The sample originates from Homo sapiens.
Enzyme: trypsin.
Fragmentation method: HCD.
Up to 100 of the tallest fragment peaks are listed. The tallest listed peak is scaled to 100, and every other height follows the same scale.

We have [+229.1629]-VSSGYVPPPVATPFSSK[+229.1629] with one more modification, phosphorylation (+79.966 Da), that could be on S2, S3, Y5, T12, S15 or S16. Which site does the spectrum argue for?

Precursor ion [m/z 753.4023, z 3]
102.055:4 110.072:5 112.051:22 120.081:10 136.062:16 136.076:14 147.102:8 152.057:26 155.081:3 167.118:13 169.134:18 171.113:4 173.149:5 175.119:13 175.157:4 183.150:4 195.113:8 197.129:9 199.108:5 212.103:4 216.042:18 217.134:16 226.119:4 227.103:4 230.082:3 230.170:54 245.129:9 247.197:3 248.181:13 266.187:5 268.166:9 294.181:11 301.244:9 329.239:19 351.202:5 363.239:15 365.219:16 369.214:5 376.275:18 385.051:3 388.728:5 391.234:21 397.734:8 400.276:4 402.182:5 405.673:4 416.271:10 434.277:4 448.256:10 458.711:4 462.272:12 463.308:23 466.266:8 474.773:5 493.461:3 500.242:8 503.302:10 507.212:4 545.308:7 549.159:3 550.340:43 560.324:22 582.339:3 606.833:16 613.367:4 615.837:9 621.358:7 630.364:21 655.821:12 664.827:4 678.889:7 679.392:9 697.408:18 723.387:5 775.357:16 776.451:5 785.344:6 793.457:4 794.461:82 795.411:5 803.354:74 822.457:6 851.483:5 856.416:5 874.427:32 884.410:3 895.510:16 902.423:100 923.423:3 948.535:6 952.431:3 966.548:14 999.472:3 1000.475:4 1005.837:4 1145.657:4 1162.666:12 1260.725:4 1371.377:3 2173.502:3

Looking at b3 at 503.302 and b4 at 560.324, the match is with Y5, not with S3. Checked against b2 at 416.271, b3 at 503.302 and b4 at 560.324: Y5 fits, no fit for S2. On the basis of y10++ at 630.364, b5 at 803.354 and b6 at 902.423, the site that fits is Y5, not T12. Site = Y5; peptide = [+229.1629]-VSSGY[+79.9663]VPPPVATPFSSK[+229.1629].

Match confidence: 99%
Peak annotations:
- F immonium, 120.081
- Y immonium, 136.076
- PP-CO internal, 167.118
- VP-CO internal, 169.134
- VA internal, 171.113
- PP internal, 195.113
- VP internal, 197.129
- TP internal, 199.108
- Y(ph) immonium, 216.042
- PF-CO internal, 217.134
- tag ion, 230.170
- PF internal, 245.129
- PVA internal, 268.166
- VPP internal, 294.181
- a1, 301.244
- b1, 329.239
- PPVA internal, 365.219
- PVAT internal, 369.214
- y1, 376.275
- y5-H2O++, 388.728
- VPPP internal, 391.234
- y5++, 397.734
- b2, 416.271
- y6++, 448.256
- PPPVA internal, 462.272
- y2, 463.308
- PPVAT internal, 466.266
- y7-H2O++, 474.773
- b3, 503.302
- y3, 550.340
- b4, 560.324
- y10-H2O++, 621.358
- y10++, 630.364
- y11++, 678.889
- y4-H2O, 679.392
- y4, 697.408
- a5, 775.357
- y5-H2O, 776.451
- b5-H2O, 785.344
- y5, 794.461
- b5, 803.354
- a6, 874.427
- b6-H2O, 884.410
- y6, 895.510
- b6, 902.423
- y7-H2O, 948.535
- y7, 966.548
- b7, 999.472
- b7 13C, 1000.475
- y9, 1162.666